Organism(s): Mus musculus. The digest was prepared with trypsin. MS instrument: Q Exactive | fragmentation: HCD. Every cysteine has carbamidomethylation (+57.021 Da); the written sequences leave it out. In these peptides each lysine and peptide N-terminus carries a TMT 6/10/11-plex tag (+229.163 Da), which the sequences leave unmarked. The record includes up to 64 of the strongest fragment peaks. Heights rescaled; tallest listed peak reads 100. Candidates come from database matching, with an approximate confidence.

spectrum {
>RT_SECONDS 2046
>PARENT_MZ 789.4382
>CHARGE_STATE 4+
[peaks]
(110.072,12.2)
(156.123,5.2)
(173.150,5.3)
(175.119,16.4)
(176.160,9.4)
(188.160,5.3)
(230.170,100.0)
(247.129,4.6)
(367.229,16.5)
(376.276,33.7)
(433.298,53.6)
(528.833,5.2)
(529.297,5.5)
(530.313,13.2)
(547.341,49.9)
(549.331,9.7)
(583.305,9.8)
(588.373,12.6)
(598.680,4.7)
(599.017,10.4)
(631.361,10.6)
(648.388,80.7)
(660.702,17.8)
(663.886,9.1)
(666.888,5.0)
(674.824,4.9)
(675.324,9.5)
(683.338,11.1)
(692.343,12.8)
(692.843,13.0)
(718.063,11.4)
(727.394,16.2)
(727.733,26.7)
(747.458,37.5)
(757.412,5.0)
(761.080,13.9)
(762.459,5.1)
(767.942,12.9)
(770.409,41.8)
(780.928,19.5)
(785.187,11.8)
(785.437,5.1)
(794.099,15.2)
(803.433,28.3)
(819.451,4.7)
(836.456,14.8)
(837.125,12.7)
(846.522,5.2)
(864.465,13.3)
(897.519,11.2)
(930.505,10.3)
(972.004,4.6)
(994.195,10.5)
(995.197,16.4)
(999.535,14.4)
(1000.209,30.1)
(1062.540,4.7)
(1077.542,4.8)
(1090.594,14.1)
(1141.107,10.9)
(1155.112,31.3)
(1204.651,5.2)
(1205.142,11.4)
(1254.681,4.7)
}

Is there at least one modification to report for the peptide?
No, nothing to report.

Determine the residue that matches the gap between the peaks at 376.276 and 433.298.
Delta = 57.022; match: glycine (G) (residue mass 57.021).

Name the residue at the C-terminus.
K, that is, lysine.

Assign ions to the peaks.
376.276 -> y1, 433.298 -> y2, 547.341 -> y3, 648.388 -> y4, 747.458 -> y5, 846.522 -> y6, 367.229 -> b1, 583.305 -> b3, 897.519 -> b12++, 598.680 -> b12+++, 660.702 -> b14+++, 1090.594 -> b16++, 727.394 -> b16+++, 1155.112 -> b17++, 770.409 -> b17+++, 1204.651 -> b18++, 803.433 -> b18+++, 836.456 -> b19+++, 530.313 -> y3-NH3, 631.361 -> y4-NH3, 972.004 -> y16-NH3++, 785.187 -> precursor-NH3++++, 110.072 -> imm H, 230.170 -> whole tag, 727.733 -> b16+++ iso1, 785.437 -> precursor-NH3++++ iso1, 1205.142 -> b18++ iso1

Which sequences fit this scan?
1. HSEGVKVEVVRDGEAEEVVTNGK	99%

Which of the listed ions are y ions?
y1, y2, y3, y4, y5 and y6.

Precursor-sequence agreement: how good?
Against the calculated m/z of 789.4382, the error is 0.0 ppm.

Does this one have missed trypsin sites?
Total missed: 2 (after K6 and R11).

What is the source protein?
Protein-arginine deiminase type-2 (Padi2, Q08642), residues 52 to 74.